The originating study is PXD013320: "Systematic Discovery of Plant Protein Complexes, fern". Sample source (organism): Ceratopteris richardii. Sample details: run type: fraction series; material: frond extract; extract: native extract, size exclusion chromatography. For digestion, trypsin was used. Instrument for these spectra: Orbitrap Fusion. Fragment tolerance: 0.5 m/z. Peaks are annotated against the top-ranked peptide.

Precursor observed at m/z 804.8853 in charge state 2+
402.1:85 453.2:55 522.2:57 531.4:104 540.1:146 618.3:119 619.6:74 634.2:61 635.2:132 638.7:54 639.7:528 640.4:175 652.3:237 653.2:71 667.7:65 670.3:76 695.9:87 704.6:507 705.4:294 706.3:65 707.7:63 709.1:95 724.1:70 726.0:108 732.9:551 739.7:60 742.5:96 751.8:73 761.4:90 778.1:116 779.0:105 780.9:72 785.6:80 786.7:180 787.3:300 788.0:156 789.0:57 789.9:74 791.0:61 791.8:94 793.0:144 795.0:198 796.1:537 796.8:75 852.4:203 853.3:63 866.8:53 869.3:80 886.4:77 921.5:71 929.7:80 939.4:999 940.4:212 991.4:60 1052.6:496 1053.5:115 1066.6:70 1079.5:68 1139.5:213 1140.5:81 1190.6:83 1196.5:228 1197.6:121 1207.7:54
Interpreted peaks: 402.1 -> y3, 531.4 -> y4, 618.3 -> y5, 852.4 -> y7, 939.4 -> y8, 1052.6 -> y9, 1139.5 -> y10, 1196.5 -> y11, 704.6 -> y13++, 732.9 -> y14++, 761.4 -> y15++, 670.3 -> b8, 991.4 -> b11, 921.5 -> y8-H2O, 453.2 -> b6-NH3, 540.1 -> b7-NH3, 652.3 -> b8-H2O, 886.4 -> b10-H2O, 796.1 -> p-H2O++, 853.3 -> y7 M+1, 940.4 -> y8 M+1, 1053.5 -> y9 M+1, 1140.5 -> y10 M+1, 1197.6 -> y11 M+1
Top hit: SGGPNGSISFSSELNR
Certainty: confident, 99%
Modifications: none | Elemental formula: C66H105N21O26 | Theoretical neutral mass: 1607.7540 Da | Error: +1.3 ppm | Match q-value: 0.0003 | Source protein: Plant heme peroxidase family profile domain-containing protein (KP509_09G055900, A0A8T2U0F1) | Protein's organism: Ceratopteris richardii